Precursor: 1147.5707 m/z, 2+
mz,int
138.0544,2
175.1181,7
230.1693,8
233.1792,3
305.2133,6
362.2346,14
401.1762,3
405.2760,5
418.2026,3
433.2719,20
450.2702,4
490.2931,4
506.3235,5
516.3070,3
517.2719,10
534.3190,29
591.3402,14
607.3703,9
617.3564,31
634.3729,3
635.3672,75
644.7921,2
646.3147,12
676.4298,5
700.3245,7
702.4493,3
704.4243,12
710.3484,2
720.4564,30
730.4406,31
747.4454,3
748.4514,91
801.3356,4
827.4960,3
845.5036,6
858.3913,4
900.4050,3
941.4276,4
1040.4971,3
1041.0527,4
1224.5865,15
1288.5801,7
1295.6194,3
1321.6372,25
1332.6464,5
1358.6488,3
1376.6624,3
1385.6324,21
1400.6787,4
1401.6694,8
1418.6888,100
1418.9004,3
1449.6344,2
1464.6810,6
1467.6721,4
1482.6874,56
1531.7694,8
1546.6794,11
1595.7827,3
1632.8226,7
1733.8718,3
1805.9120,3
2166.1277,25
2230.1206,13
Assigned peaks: 175.1181 y1, 305.2133 cleaved tag, 362.2346 b1, 401.1762 y3-NH3, 405.2760 a2, 418.2026 y3, 433.2719 b2, 506.3235 a3, 516.3070 b3-H2O, 517.2719 y4, 534.3190 b3, 607.3703 a4, 617.3564 b4-H2O, 635.3672 b4, 646.3147 y5, 720.4564 a5, 730.4406 b5-H2O, 748.4514 b5, 827.4960 b6-H2O, 845.5036 b6, 858.3913 y7-CH4SO, 1288.5801 y11-CH4SO, 1385.6324 y12-CH4SO, 1449.6344 y12, 1482.6874 y13-CH4SO, 1546.6794 y13
Best candidate: [+304.2071]-GATTLPPPSVM[+15.9949]M[+15.9949]EEVNER
ID confidence: secure, 99%
Modified residues: a TMTpro tag on the N-terminus, oxidation on M11 and oxidation on M12 | Calculated mass: 2293.1255 Da | Source protein: Flavin-containing monooxygenase 1 (Fmo1, P50285) | Precursor neutral mass: 2293.127 Da | Residues whose order the peaks leave open: P7-E13, N16-E17

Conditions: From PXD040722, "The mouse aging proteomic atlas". The specimen is from Mus musculus. Proteomic atlas of aging across eight mouse tissues (aorta, brain, heart, kidney, liver, lung, gastrocnemius muscle, abdominal skin) from male mice aged 6, 15, 24 and 30 months, with 4 biological replicates per age. Whole-tissue lysates and, for five tissues, a low-soluble protein-enriched fraction were analysed with TMT16plex labelling, so each multiplexed run combines all ages. Experimental condition: strain: C57BL/6J; genotype: wild type; mixed in run: ages 6, 15, 24 and 30 months. Proteins were subjected to digestion with trypsin. MS instrument: Orbitrap Fusion Lumos.